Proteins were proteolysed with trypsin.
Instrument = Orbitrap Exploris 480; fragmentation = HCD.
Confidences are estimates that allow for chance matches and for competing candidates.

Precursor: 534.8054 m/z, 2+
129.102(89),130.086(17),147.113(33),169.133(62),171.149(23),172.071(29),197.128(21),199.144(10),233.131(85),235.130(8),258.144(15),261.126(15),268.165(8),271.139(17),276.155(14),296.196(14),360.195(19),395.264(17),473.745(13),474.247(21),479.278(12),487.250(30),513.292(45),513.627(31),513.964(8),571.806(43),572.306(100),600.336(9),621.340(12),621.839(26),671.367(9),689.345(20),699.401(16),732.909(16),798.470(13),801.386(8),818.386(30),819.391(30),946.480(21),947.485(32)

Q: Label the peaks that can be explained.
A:
147.113 → y1
487.250 → y4
600.336 → y5
699.401 → y6
798.470 → y7
172.071 → b2
271.139 → b3
129.102 → y1-H2O
130.086 → y1-NH3

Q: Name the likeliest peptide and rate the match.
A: {"GNVVVLPENK": "95%"}
Likely interfering peptide: M(+15.99)IVVPVKEGENIEK, 3+, precursor 534.29. Ions: b2 261.126, y2 276.155, b3 360.195, y6 689.345, y7 818.386, y8 946.480